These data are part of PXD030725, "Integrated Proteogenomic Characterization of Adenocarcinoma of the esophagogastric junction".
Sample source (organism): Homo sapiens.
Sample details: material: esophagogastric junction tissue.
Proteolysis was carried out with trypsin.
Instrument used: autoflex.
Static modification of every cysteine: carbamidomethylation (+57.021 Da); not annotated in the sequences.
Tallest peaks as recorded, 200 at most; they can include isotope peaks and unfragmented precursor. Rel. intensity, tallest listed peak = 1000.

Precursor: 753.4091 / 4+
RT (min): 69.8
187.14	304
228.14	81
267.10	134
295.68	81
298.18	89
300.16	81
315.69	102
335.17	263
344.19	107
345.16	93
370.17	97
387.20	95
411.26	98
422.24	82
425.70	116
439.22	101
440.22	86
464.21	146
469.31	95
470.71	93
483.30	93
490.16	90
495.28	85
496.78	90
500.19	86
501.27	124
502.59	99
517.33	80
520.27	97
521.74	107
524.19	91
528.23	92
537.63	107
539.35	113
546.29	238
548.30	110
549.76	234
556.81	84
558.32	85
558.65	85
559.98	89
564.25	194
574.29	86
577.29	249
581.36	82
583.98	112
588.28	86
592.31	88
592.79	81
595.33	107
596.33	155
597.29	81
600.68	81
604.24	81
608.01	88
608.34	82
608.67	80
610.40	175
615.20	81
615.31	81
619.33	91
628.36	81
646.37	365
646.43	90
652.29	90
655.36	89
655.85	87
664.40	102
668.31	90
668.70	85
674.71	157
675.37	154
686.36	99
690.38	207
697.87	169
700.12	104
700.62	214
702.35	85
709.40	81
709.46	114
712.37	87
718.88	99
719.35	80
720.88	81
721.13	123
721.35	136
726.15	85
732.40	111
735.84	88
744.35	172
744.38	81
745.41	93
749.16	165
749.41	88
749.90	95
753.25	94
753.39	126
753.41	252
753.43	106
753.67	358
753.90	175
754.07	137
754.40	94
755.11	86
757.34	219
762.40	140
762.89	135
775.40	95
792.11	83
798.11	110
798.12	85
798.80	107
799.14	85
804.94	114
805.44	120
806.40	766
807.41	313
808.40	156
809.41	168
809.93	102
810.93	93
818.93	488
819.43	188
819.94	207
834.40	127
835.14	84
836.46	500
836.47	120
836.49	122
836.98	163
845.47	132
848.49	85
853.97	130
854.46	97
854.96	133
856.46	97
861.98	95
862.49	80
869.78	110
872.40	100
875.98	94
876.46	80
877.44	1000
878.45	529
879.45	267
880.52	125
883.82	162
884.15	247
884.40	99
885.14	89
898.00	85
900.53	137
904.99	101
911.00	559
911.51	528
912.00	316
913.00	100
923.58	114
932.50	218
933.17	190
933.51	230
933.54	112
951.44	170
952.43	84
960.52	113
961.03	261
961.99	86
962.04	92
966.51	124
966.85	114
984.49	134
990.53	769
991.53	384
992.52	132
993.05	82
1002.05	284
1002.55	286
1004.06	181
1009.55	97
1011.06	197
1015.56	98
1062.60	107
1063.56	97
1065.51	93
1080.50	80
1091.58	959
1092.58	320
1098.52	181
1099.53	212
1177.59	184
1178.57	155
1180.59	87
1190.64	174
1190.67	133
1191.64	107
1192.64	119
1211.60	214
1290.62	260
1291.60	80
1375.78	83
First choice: LTFEEHINNIKPSIIAVTLACEELKK (confidence 0.99)
PTMs: only the fixed ones
Elemental formula: C135H224N34O41S
Matched intensity: 42%
Backbone bonds with an ion: 18 of 25
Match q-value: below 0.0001
From protein: Protein diaphanous homolog 2 (DIAPH2, O60879)
Species: Homo sapiens
Precursor neutral mass: 3009.607 Da
Residues whose order the peaks leave open: T2-F3, E4-H6, I7-N8, E23-K26
Fragment assignments: y4 (517.33), y5 (646.37), y6 (806.40), y7 (877.44), y7^2 (439.22), y8 (990.53), y9 (1091.58), y9^2 (546.29), y10 (1190.64), y15^2 (836.47), y16^2 (900.53), y16^3 (600.68), y23^3 (883.82), y25^3 (966.51), b6 (757.34), b8 (984.49), b9 (1098.52), b9^2 (549.76), b10 (1211.60), b12^2 (718.88), b13^2 (762.40), b14^2 (818.93), b15^3 (583.98), b16^2 (911.00), b17^2 (960.52), b18^2 (1011.06), y5-H2O (628.36), y19-NH3^2 (1062.60), b3-H2O (344.19), b6-H2O^2 (370.17), b9-H2O (1080.50), b10-H2O^2 (597.29), b14-H2O^2 (809.93), b18-H2O^2 (1002.05), a2 (187.14), precursor-NH3^4 (749.16), precursor^4 (753.41), int(LAC) (345.16), int(ACEE) (490.16), int(PSIIAV) (581.36), precursor-NH3^4 iso1 (749.41), precursor^4 iso1 (753.67), y6 iso1 (807.41), b14^2 iso1 (819.43), y15^2 iso1 (836.98), y7 iso1 (878.45), y7 iso2 (879.45), y23^3 iso1 (884.15), y8 iso1 (991.53), b18-H2O^2 iso1 (1002.55), y9 iso1 (1092.58), y10 iso1 (1191.64), y10 iso2 (1192.64)
Likely also present: TLNDELEIIEGMK [z=2] - y3 (335.17), y4 (464.21), y6 (690.38), y8 (932.50), y11 (1290.62)